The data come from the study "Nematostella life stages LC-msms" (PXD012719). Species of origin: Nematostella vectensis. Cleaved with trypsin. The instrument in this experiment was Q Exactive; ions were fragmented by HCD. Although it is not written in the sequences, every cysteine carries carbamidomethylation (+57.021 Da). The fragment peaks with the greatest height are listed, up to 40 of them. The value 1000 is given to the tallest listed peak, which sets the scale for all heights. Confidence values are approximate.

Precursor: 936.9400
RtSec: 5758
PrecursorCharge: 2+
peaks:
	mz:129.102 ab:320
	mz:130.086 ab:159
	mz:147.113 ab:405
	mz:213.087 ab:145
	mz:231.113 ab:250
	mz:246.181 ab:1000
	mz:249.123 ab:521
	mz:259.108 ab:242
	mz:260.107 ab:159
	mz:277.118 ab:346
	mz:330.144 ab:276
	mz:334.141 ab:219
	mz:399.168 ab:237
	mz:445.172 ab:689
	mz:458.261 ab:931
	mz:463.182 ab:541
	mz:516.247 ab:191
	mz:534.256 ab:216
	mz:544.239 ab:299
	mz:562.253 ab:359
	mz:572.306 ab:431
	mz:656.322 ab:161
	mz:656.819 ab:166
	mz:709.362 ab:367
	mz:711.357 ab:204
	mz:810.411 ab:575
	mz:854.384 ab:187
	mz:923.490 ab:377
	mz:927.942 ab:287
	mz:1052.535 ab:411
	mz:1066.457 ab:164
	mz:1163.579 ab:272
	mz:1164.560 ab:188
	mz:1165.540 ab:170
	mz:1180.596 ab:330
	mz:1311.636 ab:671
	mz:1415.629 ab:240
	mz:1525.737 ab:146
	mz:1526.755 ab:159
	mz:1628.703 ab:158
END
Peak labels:
- y1, 147.11
- y2, 246.18
- y4, 458.26
- y5, 572.31
- y6, 709.36
- y7, 810.41
- y8, 923.49
- y9, 1052.54
- y10, 1180.60
- y11, 1311.64
- y11^2, 656.32
- y13, 1525.74
- b2, 277.12
- b4, 463.18
- b5, 562.25
- b12, 1415.63
- y1-H2O, 129.10
- y1-NH3, 130.09
- y10-NH3, 1163.58
- b2-H2O, 259.11
- b3-H2O, 330.14
- b4-H2O, 445.17
- b5-H2O, 544.24
- a2, 249.12
- a5, 534.26
- parent-H2O^2, 927.94
- int. PD, 213.09
- int. MQ, 260.11
- int. FAD, 334.14
- y11^2+i, 656.82
Candidates, best first:
#1 EFADVMQEITHNPDVK (99%)
Modified residues: none | Calculated monoisotopic mass: 1871.8724 Da | Matched intensity: 86% | Cleavages seen: 13 of 15 | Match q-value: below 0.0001